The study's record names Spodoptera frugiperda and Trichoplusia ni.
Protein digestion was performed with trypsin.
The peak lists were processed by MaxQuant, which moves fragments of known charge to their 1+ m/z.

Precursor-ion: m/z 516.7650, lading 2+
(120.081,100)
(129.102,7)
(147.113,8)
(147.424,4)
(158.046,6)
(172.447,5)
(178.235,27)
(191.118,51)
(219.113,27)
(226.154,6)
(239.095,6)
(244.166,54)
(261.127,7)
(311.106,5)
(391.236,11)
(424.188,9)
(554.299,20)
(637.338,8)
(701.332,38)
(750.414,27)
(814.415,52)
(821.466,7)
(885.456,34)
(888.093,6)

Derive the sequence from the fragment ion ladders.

At charge 2+, a precursor m/z of 516.7650 gives a neutral mass of 1031.515 Da.

Reading the y ions from the C-terminus, with water plus a proton (19.018) as the start:
y1 147.113: +128.095 = K
y2 244.166: +97.053 = P
y3 391.236: +147.070 = F
y4 554.299: +163.063 = Y
y5 701.332: +147.033 = M(+15.99)
y6 814.415: +113.083 = L/I
y7 885.456: +71.041 = A
Intact peptide (MH+) less the final y ion: 147.07 = F

The match is FALM[Oxidation]YFPK (calculated mass 1031.515 Da). The steps do not tell L from I, so the letters chosen there are not shown by the ladders.

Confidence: near certain, 99%
Annotation: 147.113 -> y1+, 244.166 -> y2+, 391.236 -> y3+, 554.299 -> y4+, 701.332 -> y5+, 814.415 -> y6+, 885.456 -> y7+, 219.113 -> b2+, 129.102 -> y1-H2O+, 226.154 -> y2-H2O+, 637.338 -> y5-CH4SO+, 750.414 -> y6-CH4SO+, 191.118 -> a2+, 261.127 -> internal LM[Oxidation], 311.106 -> internal M[Oxidation]Y, 424.188 -> internal LM[Oxidation]Y, 120.081 -> imm. F